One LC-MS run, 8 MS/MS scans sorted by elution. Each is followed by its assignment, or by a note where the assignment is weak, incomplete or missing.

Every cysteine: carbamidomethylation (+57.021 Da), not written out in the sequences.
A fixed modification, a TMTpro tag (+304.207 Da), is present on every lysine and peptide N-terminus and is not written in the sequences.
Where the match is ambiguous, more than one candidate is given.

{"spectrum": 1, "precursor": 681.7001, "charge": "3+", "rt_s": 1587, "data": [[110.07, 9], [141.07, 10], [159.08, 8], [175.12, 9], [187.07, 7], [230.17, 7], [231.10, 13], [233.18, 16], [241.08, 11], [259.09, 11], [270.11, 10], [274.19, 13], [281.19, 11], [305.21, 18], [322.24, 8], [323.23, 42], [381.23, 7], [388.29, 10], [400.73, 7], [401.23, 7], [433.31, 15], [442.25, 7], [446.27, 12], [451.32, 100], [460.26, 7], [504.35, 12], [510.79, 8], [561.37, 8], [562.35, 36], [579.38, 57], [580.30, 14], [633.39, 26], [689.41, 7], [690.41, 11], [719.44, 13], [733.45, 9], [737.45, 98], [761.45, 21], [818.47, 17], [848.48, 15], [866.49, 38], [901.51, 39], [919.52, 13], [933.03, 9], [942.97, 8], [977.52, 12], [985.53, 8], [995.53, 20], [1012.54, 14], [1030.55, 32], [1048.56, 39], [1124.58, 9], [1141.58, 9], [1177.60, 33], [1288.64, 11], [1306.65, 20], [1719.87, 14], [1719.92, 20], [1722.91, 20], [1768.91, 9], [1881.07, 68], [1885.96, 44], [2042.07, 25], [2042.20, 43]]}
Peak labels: none
Interpretation: no confident match
Measured neutral mass: 2042.078 Da

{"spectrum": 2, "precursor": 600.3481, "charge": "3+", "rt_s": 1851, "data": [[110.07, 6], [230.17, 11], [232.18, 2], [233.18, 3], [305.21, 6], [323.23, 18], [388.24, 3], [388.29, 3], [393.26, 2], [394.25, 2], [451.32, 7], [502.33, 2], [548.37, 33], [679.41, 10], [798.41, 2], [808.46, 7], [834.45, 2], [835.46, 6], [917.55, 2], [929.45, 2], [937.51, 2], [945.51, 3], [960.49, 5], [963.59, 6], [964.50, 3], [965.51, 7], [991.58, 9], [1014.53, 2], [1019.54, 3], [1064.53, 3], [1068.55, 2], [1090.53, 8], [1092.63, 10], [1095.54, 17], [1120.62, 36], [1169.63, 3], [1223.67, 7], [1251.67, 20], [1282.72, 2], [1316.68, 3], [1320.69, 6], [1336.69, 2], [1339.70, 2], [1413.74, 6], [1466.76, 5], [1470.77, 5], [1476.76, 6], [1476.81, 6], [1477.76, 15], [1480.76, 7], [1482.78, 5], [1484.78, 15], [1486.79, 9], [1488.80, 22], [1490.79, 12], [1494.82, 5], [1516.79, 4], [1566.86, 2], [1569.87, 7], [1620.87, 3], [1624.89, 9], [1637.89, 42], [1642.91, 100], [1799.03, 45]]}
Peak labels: none
Interpretation: no confident match
Measured neutral mass: 1798.022 Da

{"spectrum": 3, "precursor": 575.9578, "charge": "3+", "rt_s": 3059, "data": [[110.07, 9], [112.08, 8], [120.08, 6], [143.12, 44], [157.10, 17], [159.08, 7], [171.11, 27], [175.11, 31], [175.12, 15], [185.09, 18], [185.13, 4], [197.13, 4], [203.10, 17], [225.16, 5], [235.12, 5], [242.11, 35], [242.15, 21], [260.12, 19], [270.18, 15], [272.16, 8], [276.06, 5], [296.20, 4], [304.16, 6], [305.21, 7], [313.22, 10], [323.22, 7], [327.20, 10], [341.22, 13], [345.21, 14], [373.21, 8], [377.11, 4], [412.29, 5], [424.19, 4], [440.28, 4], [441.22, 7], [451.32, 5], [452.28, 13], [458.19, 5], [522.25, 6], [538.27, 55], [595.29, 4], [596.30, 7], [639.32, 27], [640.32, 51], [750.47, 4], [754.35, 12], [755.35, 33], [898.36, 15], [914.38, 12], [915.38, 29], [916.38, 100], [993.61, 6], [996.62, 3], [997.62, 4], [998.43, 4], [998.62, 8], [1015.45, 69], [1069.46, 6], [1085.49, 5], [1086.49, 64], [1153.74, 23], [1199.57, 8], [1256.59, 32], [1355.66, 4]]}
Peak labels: none
Interpretation: no confident match
Measured neutral mass: 1724.852 Da

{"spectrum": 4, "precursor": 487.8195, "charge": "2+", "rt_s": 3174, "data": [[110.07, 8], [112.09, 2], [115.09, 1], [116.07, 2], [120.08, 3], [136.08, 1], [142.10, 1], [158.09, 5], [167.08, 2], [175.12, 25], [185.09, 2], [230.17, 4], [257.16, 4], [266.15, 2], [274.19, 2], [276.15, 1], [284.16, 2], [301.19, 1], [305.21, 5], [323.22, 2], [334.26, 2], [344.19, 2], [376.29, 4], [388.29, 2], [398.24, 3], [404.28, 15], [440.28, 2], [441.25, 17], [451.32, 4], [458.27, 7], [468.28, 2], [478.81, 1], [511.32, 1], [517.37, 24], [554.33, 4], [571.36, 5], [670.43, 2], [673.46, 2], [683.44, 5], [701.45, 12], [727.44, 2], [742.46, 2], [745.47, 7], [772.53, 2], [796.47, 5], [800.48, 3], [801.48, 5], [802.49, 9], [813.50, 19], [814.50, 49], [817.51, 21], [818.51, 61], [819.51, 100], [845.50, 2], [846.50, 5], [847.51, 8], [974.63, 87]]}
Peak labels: none
Interpretation: none found
Measured neutral mass: 973.624 Da

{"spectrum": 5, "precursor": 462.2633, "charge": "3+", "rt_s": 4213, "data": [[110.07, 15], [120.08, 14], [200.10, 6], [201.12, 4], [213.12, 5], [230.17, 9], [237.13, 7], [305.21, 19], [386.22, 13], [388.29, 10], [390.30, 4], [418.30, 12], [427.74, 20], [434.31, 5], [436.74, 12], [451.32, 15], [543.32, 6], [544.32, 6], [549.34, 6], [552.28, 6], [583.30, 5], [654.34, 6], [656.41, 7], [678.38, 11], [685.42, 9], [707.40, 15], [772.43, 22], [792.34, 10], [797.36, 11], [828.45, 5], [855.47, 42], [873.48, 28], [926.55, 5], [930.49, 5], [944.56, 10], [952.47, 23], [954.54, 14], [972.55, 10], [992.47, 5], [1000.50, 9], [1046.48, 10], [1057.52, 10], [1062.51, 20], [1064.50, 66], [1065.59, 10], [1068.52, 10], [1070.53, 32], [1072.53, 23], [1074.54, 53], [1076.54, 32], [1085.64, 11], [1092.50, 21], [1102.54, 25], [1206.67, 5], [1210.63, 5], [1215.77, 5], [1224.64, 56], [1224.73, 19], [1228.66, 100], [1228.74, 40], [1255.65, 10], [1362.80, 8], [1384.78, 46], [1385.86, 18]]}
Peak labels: none
Interpretation: unknown
Measured neutral mass: 1383.768 Da

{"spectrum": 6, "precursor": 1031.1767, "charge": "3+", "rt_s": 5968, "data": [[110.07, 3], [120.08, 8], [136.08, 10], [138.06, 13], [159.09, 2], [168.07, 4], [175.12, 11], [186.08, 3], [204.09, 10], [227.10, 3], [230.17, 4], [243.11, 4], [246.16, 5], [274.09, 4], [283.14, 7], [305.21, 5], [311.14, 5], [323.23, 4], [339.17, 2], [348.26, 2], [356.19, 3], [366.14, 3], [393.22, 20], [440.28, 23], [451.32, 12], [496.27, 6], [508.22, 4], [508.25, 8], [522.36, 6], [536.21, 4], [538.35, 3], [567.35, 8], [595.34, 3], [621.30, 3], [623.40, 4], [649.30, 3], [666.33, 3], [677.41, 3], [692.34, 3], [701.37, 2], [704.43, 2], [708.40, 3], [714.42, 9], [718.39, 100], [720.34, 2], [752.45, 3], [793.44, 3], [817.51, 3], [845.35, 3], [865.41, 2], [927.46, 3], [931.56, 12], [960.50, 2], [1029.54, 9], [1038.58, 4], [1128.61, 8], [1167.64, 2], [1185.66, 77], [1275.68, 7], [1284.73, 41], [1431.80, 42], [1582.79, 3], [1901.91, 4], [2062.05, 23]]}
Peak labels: none
Interpretation: not identified
Measured neutral mass: 3090.508 Da

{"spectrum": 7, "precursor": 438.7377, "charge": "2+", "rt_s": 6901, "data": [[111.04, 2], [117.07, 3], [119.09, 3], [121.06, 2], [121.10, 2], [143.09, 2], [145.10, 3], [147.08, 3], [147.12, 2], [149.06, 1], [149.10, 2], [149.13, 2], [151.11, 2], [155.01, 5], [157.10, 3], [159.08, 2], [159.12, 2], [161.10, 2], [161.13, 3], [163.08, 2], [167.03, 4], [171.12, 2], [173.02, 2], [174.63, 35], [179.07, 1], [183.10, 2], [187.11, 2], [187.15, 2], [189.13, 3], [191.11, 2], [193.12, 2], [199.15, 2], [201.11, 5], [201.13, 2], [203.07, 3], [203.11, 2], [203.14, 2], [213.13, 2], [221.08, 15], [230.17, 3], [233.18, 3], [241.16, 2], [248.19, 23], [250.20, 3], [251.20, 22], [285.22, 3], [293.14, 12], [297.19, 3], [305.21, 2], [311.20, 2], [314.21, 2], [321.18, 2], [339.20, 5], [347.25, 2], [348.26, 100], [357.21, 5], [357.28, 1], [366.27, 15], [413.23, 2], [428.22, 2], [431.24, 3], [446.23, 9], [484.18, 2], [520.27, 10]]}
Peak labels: none
Interpretation: no reliable match
Measured neutral mass: 875.461 Da

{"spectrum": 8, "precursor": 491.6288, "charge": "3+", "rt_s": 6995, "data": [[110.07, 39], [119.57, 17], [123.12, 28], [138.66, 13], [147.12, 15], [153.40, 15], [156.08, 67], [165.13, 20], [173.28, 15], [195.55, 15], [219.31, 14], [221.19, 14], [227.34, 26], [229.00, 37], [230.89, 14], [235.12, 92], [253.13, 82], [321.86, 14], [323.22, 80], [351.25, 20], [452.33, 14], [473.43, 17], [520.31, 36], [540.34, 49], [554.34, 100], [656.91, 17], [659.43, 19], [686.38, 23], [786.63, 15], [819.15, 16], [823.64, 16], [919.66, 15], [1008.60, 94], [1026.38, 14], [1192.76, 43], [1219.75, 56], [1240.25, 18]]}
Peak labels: none
Interpretation: none found
Measured neutral mass: 1471.865 Da

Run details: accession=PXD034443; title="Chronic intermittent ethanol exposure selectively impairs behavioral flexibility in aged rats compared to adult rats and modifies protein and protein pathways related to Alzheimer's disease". The sample comes from Rattus norvegicus. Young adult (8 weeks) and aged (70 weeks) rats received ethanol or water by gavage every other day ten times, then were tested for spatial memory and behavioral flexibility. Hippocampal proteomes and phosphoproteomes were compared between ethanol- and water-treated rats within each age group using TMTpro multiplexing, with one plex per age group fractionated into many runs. The sample: material: hippocampus; time: young adult (8 weeks old at start); tmt mix: ethanol gavage and water gavage rats; fraction: 12. The proteins underwent trypsin digestion. Instrument = Q Exactive HF.